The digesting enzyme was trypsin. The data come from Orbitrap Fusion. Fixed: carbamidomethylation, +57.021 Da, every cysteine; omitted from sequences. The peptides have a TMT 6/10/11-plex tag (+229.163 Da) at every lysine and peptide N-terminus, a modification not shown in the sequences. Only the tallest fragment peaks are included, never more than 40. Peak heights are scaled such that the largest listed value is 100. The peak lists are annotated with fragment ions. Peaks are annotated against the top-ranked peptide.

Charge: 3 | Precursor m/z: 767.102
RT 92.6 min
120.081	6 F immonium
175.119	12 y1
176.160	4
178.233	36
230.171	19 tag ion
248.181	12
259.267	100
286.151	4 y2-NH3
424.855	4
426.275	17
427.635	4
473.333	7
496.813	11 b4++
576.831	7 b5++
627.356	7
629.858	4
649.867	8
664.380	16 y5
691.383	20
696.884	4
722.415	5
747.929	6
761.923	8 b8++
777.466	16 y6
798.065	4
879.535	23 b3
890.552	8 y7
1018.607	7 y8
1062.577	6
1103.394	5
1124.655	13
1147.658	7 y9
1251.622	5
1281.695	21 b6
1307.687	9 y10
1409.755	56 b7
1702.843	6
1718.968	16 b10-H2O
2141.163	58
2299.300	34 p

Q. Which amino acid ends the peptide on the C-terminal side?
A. R, arginine.

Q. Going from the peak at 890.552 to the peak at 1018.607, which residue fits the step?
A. Gap: 128.055 | Match: glutamine (Q) | Residue mass: 128.059

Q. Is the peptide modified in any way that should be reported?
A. The answer is no.

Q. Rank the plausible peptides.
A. YKEICEQIITFIQR 0.99

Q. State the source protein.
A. Uncharacterized protein YyaL (yyaL, P37512), residues 294 to 307.

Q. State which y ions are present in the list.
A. y1, y5, y6, y7, y8, y9 and y10.